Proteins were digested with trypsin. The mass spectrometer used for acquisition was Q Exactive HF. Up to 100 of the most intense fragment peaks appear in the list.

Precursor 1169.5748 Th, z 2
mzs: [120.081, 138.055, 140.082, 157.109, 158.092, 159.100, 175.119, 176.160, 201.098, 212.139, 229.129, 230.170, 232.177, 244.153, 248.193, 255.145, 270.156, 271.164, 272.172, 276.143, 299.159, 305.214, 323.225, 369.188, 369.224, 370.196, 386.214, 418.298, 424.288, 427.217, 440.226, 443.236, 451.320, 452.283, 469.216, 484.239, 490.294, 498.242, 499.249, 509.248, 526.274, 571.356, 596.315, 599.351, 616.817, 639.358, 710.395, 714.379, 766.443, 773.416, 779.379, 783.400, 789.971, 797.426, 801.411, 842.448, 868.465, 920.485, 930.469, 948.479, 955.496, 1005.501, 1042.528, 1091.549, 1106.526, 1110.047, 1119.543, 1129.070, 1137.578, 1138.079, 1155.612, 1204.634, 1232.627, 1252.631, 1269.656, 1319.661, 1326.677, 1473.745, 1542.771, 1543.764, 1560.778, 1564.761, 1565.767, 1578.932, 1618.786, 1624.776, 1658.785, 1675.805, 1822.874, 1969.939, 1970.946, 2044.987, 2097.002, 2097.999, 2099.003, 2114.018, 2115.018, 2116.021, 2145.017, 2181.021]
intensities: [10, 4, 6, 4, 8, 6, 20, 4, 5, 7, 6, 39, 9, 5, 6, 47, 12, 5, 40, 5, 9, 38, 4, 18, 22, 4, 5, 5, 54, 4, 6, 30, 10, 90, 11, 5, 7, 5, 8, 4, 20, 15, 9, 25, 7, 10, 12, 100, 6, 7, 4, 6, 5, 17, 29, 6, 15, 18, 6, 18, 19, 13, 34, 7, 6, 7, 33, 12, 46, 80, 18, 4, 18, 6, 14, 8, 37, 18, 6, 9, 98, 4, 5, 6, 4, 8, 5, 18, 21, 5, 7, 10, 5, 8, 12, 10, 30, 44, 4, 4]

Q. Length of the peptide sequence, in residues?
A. Length: 19 residues.

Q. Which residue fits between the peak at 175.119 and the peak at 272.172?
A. The gap is 97.053, which matches proline (P), residue mass 97.053.

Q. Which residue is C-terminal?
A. The residue is arginine (R).

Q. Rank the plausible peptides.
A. {"[+304.2071]-FFDSFGNLSSASAIM[+15.9949]GNPR": "very high"}

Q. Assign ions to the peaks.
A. 175.119: y1; 272.172: y2; 386.214: y3; 443.236: y4; 1106.526: y11; 1624.776: y16; 452.283: b1; 599.351: b2; 714.379: b3; 801.411: b4; 948.479: b5; 1005.501: b6; 1119.543: b7; 1232.627: b8; 1319.661: b9; 1564.761: b12; 157.109: y1-H2O; 158.092: y1-NH3; 255.145: y2-NH3; 369.188: y3-NH3; 526.274: y5-CH4SO; 639.358: y6-CH4SO; 710.395: y7-CH4SO; 797.426: y8-CH4SO; 868.465: y9-CH4SO; 955.496: y10-CH4SO; 1042.528: y11-CH4SO; 1155.612: y12-CH4SO; 1269.656: y13-CH4SO; 1326.677: y14-CH4SO; 1473.745: y15-CH4SO; 1560.778: y16-CH4SO; 1675.805: y17-CH4SO; 1822.874: y18-CH4SO; 783.400: b4-H2O; 930.469: b5-H2O; 424.288: a1; 571.356: a2; 773.416: a4; 920.485: a5; 1091.549: a7; 1204.634: a8; 1137.578: parent-CH4SO²⁺; 120.081: F immonium; 305.214: intact tag; 1138.079: parent-CH4SO²⁺+i; 1565.767: b12+i

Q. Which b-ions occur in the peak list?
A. b1, b2, b3, b4, b5, b6, b7, b8, b9 and b12.